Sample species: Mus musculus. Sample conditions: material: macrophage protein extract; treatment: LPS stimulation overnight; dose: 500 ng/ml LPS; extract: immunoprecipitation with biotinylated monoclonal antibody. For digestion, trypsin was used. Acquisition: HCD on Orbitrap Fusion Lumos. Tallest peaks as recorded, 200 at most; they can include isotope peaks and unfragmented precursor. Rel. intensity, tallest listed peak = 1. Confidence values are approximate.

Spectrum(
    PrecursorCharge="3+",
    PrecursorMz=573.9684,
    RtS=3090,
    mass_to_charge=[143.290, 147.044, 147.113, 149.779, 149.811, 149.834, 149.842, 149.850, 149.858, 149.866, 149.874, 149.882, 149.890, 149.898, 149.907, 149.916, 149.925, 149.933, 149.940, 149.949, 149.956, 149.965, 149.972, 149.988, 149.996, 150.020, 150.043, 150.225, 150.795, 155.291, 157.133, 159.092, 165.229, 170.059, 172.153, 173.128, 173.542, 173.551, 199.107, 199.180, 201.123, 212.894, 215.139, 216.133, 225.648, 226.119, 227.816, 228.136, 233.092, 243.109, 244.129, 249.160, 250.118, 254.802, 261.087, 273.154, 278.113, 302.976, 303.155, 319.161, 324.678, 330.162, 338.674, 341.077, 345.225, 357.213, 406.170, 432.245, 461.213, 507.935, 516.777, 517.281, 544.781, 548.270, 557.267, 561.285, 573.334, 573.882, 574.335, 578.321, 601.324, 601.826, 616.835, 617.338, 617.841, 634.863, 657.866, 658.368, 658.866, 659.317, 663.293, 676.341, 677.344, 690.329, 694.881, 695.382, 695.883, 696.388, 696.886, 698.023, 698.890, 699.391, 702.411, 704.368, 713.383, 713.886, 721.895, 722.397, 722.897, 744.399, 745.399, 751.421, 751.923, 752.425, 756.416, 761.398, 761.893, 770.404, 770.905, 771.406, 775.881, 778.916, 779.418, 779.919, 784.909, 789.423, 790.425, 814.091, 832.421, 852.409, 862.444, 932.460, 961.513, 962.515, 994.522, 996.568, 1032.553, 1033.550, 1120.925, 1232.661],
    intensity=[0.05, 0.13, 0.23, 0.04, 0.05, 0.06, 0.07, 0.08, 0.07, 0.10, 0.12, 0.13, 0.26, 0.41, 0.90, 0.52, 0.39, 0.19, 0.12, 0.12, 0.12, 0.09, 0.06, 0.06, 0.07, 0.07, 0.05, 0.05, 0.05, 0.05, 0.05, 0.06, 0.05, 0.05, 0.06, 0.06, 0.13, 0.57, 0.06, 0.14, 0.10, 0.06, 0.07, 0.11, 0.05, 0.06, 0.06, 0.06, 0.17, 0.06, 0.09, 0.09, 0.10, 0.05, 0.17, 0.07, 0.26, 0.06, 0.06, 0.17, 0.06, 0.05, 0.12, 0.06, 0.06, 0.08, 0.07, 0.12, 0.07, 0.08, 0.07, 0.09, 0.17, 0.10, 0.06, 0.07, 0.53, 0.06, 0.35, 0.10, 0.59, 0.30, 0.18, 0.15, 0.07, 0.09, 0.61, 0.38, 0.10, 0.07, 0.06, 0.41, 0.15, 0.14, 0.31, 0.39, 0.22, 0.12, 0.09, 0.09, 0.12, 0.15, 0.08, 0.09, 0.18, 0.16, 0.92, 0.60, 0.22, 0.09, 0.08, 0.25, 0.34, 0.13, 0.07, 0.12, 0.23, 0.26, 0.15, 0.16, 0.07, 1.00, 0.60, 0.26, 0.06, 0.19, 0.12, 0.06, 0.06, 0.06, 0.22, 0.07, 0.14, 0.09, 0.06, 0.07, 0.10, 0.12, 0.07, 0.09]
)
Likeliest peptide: YNQILRIEEELGS[Formyl]K [probable]
Formula: C75H122N20O26
Intensity explained: 36%
Bond coverage: 11 of 13
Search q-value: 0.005
From protein: Alpha-enolase (Eno1, P17182)
Measured neutral mass: 1718.883 Da
Annotation:
778.916	y13++
721.895	y12++
657.866	y11++
722.397	y12++ 13C
779.418	y13++ 13C
601.324	y10++
658.368	y11++ 13C
601.826	y10++ 13C
770.404	y13-NH3++
278.113	b2+
779.919	y13++ 13C2
147.113	y1+
722.897	y12++ 13C2
713.383	y12-NH3++
544.781	y9++
261.087	b2-NH3+
319.161	y3+
771.406	y13-NH3++ 13C2
713.886	y12-NH3++ 13C
770.905	y13-NH3++ 13C
690.329	y6+
432.245	y4+
658.866	y11++ 13C2
250.118	a2+
244.129	y2-H2O+
561.285	y5+
932.460	y8+
406.170	b3+